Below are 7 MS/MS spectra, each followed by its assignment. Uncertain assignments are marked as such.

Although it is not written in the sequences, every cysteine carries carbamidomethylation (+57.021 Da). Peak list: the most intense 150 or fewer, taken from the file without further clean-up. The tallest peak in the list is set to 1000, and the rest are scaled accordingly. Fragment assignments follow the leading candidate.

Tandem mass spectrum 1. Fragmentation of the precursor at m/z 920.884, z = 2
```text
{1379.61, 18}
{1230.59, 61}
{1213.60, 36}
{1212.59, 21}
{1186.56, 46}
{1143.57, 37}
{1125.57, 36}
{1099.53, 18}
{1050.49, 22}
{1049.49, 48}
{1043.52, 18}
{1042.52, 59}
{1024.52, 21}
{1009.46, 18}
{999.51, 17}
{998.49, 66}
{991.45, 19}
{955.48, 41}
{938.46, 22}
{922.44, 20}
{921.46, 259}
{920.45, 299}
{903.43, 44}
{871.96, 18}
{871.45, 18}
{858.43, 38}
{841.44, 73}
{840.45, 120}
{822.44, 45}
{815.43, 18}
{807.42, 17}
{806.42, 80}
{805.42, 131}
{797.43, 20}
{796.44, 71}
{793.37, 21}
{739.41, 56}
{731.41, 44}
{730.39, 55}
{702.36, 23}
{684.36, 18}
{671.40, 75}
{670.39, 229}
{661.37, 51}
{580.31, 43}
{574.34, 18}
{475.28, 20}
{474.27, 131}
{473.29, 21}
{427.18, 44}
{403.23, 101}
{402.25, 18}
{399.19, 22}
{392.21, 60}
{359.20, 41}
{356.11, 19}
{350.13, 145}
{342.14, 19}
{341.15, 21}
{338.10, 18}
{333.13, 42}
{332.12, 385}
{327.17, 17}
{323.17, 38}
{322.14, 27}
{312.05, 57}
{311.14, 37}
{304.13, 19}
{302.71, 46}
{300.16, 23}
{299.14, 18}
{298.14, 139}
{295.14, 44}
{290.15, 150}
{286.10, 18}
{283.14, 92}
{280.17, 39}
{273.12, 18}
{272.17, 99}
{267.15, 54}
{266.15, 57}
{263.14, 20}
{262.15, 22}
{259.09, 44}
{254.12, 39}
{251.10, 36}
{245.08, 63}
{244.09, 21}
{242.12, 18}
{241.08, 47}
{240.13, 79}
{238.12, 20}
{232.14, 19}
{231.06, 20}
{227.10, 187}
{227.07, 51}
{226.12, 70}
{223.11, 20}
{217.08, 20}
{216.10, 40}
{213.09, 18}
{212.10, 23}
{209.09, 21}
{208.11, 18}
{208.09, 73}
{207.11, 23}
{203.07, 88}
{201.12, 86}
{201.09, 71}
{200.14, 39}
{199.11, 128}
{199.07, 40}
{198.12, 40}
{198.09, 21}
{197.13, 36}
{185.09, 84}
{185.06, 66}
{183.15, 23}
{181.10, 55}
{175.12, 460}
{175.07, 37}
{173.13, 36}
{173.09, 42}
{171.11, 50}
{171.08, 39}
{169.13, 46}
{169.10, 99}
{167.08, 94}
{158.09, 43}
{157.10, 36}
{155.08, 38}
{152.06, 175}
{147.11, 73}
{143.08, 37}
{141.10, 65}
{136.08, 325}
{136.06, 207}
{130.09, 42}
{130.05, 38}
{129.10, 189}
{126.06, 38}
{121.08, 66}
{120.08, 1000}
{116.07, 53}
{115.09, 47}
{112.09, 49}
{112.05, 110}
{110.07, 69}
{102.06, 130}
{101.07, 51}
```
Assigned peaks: 175.12 -> y1; 290.15 -> y2; 403.23 -> y3; 474.27 -> y4; 670.39 -> y6; 203.07 -> b2; 350.13 -> b3; 158.09 -> y1-NH3; 273.12 -> y2-NH3; 739.41 -> y7-H3PO4; 840.45 -> y8-H3PO4; 955.48 -> y9-H3PO4; 1042.52 -> y10-H3PO4; 1143.57 -> y11-H3PO4; 1230.59 -> y12-H3PO4; 185.06 -> b2-H2O; 332.12 -> b3-H2O; 175.07 -> a2; 322.14 -> a3; 169.13 -> int(PV-CO); 171.11 -> int(VA); 197.13 -> int(PV); 199.07 -> int(DT-H2O); 217.08 -> int(DT); 223.11 -> int(YS-CO); 251.10 -> int(YS); 283.14 -> int(FY-CO); 300.16 -> int(AID); 311.14 -> int(FY); 112.09 -> imm(R-NH3); 120.08 -> imm(F); 136.08 -> imm(Y); 121.08 -> imm(F) isotope; 333.13 -> b3-H2O isotope; 475.28 -> y4 isotope; 671.40 -> y6 isotope; 1043.52 -> y10-H3PO4 isotope
Candidate: DSFYSTSDTS[+79.9663]PVAIDR
Reliability: probable, 95%

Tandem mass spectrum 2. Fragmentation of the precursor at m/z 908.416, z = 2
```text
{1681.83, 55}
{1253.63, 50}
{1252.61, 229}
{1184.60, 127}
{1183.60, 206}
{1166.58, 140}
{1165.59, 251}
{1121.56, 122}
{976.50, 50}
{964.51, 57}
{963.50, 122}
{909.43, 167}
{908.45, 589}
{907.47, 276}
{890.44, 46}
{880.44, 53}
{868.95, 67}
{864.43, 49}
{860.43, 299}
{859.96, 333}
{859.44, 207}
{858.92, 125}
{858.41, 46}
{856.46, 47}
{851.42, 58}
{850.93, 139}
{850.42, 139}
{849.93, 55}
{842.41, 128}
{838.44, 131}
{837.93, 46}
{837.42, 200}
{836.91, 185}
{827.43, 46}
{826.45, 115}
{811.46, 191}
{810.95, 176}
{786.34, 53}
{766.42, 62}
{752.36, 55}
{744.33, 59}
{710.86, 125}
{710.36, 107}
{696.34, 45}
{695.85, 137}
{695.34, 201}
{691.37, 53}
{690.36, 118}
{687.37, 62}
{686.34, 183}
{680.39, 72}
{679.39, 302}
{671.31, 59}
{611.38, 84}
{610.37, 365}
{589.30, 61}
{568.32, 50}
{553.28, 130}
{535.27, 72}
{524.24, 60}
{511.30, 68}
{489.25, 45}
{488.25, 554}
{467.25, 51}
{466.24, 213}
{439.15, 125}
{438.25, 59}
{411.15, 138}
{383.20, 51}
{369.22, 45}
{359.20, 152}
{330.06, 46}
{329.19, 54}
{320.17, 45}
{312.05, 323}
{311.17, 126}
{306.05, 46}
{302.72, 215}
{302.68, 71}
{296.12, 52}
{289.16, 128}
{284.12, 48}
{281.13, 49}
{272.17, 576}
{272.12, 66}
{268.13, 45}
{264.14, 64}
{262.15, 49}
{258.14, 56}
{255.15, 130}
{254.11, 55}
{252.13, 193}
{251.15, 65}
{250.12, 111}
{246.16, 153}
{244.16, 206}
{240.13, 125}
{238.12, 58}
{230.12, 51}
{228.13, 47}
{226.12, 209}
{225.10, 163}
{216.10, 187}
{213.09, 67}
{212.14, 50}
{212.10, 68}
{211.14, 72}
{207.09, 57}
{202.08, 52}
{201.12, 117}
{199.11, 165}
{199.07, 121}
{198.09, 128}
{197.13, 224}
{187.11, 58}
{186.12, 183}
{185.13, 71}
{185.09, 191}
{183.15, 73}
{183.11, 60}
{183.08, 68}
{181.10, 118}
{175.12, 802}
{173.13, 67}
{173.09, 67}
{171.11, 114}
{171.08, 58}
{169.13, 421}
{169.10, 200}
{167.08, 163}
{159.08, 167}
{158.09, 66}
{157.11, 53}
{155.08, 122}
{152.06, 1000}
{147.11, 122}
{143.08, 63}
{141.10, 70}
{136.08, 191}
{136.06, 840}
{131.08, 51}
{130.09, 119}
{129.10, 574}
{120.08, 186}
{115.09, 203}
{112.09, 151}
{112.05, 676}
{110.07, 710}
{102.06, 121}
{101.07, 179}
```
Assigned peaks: 175.12 -> y1; 488.25 -> y4; 589.30 -> y5; 856.46 -> y8; 1183.60 -> y11; 744.33 -> y13++; 216.10 -> b2; 466.24 -> b4; 157.11 -> y1-H2O; 158.09 -> y1-NH3; 838.44 -> y8-H2O; 1165.59 -> y11-H2O; 1252.61 -> y12-H3PO4; 695.34 -> y13-H3PO4++; 198.09 -> b2-H2O; 199.07 -> b2-NH3; 311.17 -> b3-H2O; 438.25 -> a4; 284.12 -> int(EGP); 102.06 -> imm(E); 110.07 -> imm(H); 112.09 -> imm(R-NH3); 489.25 -> y4 isotope; 695.85 -> y13-H3PO4++ isotope; 1184.60 -> y11 isotope; 1253.63 -> y12-H3PO4 isotope
Candidate: NTLHS[+79.9663]PTEGPLTPSER
Reliability: likely, 80%
Lower-ranked matches: NTLHSPTEGPLT[+79.9663]PSER, unlikely, 5%; another sequence or form, unlikely, 15%
Localization is not certain.

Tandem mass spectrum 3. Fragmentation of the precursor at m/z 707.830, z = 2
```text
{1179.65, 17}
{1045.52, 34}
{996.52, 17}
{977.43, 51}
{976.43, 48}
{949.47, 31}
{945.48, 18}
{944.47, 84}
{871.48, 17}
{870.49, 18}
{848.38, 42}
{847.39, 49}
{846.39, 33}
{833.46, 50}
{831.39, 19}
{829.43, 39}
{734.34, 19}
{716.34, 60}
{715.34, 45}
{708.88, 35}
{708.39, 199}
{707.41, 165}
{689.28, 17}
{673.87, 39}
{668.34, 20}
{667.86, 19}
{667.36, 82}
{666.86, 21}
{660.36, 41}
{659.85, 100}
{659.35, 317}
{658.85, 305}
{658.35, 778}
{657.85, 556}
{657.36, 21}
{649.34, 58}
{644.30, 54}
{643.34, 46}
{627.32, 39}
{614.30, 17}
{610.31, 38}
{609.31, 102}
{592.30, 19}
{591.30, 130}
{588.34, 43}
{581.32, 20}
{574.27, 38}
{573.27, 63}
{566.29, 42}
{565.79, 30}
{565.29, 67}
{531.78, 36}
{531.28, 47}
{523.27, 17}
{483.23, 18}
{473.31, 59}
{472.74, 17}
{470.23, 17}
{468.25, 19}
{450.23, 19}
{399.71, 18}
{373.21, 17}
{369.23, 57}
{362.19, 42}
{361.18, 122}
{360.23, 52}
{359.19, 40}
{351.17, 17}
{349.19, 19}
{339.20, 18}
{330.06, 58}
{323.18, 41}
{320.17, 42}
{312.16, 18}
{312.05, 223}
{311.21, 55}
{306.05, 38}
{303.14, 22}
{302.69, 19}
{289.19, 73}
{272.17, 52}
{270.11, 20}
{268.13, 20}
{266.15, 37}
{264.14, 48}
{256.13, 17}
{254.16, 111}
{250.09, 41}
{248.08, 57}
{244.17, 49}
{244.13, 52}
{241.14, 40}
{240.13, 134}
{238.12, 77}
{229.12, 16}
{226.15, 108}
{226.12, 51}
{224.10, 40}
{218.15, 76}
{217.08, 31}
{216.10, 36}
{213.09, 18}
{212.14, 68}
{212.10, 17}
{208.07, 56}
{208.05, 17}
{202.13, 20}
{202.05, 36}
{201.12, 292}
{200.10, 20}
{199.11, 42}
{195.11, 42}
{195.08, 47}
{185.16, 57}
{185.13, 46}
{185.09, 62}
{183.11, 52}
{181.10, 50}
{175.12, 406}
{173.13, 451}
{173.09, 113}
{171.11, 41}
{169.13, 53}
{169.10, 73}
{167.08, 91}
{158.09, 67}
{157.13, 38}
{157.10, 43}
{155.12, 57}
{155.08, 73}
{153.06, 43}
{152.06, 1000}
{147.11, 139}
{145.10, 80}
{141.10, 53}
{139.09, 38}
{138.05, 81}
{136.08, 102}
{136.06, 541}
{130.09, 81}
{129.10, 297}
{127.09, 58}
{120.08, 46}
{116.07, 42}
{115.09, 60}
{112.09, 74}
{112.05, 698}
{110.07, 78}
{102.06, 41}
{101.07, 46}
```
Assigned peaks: 147.11 -> y1; 218.15 -> y2; 289.19 -> y3; 360.23 -> y4; 473.31 -> y5; 588.34 -> y6; 201.12 -> b2; 373.21 -> b4; 129.10 -> y1-H2O; 130.09 -> y1-NH3; 944.47 -> y10-H3PO4; 472.74 -> y10-H3PO4++; 1045.52 -> y11-H3PO4; 523.27 -> y11-H3PO4++; 183.11 -> b2-H2O; 470.23 -> b5-H2O; 173.13 -> a2; 244.17 -> a3; 202.13 -> b2 isotope; 945.48 -> y10-H3PO4 isotope
Candidate: SLATDS[+79.9663]TADLAAAK
Reliability: possible, 50%
Lower-ranked matches: SLAT[+79.9663]DSTADLAAAK, unlikely, 35%; SLATDST[+79.9663]ADLAAAK, unlikely, 5%
Localization is not certain.

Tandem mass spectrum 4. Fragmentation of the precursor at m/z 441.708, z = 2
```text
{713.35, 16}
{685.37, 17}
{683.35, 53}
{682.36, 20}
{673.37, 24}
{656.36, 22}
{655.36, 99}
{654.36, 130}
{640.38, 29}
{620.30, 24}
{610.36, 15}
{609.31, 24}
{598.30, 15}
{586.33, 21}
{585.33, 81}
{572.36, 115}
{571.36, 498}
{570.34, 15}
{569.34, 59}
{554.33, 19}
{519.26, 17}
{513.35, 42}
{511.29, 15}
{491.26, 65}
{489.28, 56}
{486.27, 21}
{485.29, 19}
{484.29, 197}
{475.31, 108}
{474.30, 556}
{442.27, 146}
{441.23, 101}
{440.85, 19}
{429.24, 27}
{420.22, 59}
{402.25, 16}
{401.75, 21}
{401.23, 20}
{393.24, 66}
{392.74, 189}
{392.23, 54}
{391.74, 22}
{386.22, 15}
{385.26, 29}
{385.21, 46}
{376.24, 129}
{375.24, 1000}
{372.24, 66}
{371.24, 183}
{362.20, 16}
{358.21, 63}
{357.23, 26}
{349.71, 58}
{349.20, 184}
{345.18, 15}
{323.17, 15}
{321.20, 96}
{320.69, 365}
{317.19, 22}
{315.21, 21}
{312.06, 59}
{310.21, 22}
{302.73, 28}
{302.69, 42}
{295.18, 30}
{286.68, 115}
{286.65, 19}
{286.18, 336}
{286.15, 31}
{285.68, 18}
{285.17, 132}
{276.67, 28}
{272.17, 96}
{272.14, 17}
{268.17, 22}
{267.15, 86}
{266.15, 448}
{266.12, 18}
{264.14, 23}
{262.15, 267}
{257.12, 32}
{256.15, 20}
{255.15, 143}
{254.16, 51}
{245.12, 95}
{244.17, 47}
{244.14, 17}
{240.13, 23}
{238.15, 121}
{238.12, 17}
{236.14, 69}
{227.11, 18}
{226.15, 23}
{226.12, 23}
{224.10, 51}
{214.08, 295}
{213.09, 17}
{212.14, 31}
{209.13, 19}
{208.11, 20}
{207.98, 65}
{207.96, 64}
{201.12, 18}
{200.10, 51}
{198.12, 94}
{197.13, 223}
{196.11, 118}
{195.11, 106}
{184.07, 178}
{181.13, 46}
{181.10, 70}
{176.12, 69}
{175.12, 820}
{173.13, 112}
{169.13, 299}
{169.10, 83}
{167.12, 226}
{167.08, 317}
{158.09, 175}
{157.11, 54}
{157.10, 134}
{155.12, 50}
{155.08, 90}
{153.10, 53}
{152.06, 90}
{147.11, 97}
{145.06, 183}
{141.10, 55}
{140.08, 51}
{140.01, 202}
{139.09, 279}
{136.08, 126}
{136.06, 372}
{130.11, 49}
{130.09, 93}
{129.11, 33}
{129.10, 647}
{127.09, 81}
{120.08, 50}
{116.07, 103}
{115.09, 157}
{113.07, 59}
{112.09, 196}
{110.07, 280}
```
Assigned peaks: 175.12 -> y1; 262.15 -> y2; 375.24 -> y3; 474.30 -> y4; 571.36 -> y5; 286.18 -> y5++; 145.06 -> b2; 312.06 -> b3; 157.11 -> y1-H2O; 158.09 -> y1-NH3; 245.12 -> y2-NH3; 357.23 -> y3-H2O; 358.21 -> y3-NH3; 554.33 -> y5-NH3; 640.38 -> y6-H3PO4; 320.69 -> y6-H3PO4++; 349.20 -> y7-H3PO4++; 214.08 -> b3-H3PO4; 310.21 -> int(PVI); 112.09 -> imm(R-NH3); 129.11 -> imm(R); 176.12 -> y1 isotope; 286.68 -> y5++ isotope; 321.20 -> y6-H3PO4++ isotope; 349.71 -> y7-H3PO4++ isotope; 376.24 -> y3 isotope; 475.31 -> y4 isotope; 572.36 -> y5 isotope
Candidate: SGS[+79.9663]PVISR
Reliability: confident, 99%

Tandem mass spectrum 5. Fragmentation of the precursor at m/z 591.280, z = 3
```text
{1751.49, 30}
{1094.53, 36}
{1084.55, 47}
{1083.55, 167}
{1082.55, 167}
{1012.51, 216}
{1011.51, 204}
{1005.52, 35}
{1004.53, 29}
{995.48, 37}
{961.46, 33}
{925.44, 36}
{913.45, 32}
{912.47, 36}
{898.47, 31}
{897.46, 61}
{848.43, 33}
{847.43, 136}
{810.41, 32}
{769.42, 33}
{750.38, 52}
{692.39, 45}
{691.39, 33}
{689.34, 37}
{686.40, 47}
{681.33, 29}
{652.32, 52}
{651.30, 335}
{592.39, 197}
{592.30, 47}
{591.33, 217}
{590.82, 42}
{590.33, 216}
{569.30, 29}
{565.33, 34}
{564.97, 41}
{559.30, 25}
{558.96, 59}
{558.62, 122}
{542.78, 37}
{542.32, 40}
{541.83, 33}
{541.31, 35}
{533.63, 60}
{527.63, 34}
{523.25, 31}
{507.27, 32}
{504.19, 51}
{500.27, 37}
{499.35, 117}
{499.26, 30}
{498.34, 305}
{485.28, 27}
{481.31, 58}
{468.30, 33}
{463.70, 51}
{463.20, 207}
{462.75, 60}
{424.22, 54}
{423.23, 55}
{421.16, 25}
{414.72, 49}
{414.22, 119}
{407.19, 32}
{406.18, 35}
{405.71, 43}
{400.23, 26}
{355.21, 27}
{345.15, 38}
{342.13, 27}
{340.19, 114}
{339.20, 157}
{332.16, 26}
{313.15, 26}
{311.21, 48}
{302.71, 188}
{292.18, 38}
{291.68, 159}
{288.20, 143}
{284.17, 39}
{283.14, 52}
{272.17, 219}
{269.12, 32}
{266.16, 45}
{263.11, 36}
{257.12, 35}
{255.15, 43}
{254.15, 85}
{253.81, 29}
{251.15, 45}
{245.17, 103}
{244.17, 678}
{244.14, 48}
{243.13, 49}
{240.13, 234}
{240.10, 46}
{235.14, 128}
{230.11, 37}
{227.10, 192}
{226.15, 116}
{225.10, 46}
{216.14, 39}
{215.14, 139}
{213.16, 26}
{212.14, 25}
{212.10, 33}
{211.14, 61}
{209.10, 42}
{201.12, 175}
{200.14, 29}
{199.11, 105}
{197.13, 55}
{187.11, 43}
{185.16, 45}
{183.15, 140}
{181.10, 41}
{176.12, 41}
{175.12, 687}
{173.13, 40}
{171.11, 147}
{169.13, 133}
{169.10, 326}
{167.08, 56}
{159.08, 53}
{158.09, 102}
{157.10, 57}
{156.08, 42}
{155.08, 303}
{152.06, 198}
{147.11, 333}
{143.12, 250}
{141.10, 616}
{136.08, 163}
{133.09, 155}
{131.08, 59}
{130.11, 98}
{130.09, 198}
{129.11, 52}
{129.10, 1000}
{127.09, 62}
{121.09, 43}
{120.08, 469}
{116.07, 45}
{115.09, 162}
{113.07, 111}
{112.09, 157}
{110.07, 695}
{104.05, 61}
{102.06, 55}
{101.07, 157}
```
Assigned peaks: 175.12 -> y1; 523.25 -> y5; 651.30 -> y7; 750.38 -> y8; 847.43 -> y9; 424.22 -> y9++; 961.46 -> y10; 406.18 -> b6++; 463.20 -> b7++; 158.09 -> y1-NH3; 244.14 -> y2-H2O; 681.33 -> y14-H3PO4++; 235.14 -> b4-H3PO4++; 291.68 -> b5-H3PO4++; 414.22 -> b7-H3PO4++; 462.75 -> b8-H3PO4++; 129.11 -> a1; 558.62 -> p-H3PO4+++; 104.05 -> imm(M); 112.09 -> imm(R-NH3); 176.12 -> y1 isotope; 292.18 -> b5-H3PO4++ isotope; 414.72 -> b7-H3PO4++ isotope; 463.70 -> b7++ isotope; 558.96 -> p-H3PO4+++ isotope; 848.43 -> y9 isotope
Candidate: RRSS[+79.9663]LMNPVGASSSSR
Reliability: possible, 55%
Lower-ranked matches: RRS[+79.9663]SLMNPVGASSSSR, unlikely, 35%
Localization is not certain.

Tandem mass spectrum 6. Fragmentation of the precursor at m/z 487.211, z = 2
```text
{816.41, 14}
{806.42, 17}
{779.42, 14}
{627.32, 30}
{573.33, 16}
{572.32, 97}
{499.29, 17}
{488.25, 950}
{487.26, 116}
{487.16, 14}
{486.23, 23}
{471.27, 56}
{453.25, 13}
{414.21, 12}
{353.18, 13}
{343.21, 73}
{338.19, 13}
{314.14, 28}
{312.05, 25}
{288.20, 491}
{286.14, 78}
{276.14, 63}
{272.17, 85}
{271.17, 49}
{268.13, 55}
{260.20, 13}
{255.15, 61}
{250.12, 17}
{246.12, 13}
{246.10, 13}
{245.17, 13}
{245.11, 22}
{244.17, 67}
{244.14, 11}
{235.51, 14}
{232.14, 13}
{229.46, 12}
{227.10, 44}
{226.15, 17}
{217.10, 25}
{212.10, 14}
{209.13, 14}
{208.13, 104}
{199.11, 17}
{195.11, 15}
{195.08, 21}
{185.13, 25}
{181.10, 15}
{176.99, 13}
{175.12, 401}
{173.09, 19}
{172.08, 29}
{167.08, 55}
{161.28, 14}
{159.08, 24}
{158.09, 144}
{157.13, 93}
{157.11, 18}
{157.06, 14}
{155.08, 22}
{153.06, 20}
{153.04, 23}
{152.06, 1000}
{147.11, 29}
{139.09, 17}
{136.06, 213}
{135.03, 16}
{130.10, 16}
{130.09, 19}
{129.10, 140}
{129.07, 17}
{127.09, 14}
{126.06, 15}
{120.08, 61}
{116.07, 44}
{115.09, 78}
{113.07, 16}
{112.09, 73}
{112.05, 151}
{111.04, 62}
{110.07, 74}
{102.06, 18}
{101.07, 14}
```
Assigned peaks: 175.12 -> y1; 272.17 -> y2; 343.21 -> y3; 471.27 -> y4; 572.32 -> y5; 806.42 -> y7; 157.11 -> y1-H2O; 158.09 -> y1-NH3; 255.15 -> y2-NH3; 157.06 -> b2-H3PO4; 101.07 -> imm(Q); 112.09 -> imm(R-NH3); 120.08 -> imm(F)
Candidate: S[+79.9663]SFTQAPR
Reliability: likely, 80%
Lower-ranked matches: SS[+79.9663]FTQAPR, unlikely, 20%
Localization is not certain.

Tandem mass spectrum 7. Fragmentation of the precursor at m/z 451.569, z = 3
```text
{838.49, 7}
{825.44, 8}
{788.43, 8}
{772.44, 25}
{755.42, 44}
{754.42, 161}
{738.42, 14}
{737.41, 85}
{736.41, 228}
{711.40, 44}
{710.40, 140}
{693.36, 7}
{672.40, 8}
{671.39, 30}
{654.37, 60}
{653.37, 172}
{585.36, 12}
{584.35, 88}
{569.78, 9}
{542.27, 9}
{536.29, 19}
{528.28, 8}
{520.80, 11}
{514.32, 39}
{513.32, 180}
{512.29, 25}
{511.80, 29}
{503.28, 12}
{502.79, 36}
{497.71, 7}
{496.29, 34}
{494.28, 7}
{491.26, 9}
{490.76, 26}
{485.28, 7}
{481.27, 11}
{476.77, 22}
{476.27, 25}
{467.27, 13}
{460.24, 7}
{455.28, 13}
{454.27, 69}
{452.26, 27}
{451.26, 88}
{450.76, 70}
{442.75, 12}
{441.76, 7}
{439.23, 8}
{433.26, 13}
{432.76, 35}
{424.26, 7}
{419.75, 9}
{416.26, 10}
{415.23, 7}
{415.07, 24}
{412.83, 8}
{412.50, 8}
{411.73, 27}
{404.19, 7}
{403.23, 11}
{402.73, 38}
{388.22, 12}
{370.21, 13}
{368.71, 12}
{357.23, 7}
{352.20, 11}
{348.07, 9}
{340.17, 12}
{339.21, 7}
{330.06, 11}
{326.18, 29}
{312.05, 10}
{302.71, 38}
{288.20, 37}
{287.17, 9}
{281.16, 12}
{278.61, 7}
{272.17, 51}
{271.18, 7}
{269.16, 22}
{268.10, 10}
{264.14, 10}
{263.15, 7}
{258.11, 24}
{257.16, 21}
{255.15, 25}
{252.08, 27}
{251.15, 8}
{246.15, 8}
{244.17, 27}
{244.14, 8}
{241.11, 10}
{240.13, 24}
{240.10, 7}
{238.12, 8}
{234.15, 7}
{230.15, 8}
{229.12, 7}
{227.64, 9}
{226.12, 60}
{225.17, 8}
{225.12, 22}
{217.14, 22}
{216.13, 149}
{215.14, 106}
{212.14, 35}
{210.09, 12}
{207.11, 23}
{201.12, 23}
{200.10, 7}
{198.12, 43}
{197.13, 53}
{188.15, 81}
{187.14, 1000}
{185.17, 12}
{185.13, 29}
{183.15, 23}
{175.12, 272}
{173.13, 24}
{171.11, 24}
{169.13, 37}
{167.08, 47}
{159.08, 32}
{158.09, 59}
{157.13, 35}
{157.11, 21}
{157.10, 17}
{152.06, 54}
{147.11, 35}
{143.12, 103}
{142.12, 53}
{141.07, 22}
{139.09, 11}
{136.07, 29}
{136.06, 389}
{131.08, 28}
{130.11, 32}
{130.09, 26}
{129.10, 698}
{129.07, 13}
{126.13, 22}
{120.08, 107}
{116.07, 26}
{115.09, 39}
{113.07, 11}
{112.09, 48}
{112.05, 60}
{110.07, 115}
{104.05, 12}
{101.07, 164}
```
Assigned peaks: 175.12 -> y1; 288.20 -> y2; 416.26 -> y3; 513.32 -> y4; 257.16 -> y4++; 584.35 -> y5; 569.78 -> y10++; 215.14 -> b2; 251.15 -> b5++; 157.11 -> y1-H2O; 158.09 -> y1-NH3; 271.18 -> y2-NH3; 496.29 -> y4-NH3; 653.37 -> y6-H3PO4; 754.42 -> y7-H3PO4; 441.76 -> y8-H3PO4++; 485.28 -> y9-H3PO4++; 520.80 -> y10-H3PO4++; 197.13 -> b2-H2O; 187.14 -> a2; 269.16 -> int(ASK-H2O); 287.17 -> int(ASK); 101.07 -> imm(Q); 112.09 -> imm(R-NH3); 188.15 -> a2 isotope; 514.32 -> y4 isotope; 585.36 -> y5 isotope; 654.37 -> y6-H3PO4 isotope; 755.42 -> y7-H3PO4 isotope
Candidate: TLASKTS[+79.9663]APQLR
Reliability: likely, 75%
Lower-ranked matches: TLASKT[+79.9663]SAPQLR, unlikely, 15%; TLAS[+79.9663]KTSAPQLR, unlikely, 10%
Localization is not certain.

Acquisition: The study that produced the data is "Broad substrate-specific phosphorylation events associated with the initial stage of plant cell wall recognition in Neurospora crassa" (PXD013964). The biological material was derived from Neurospora crassa. Cleaved with trypsin. MS/MS acquired on Q Exactive.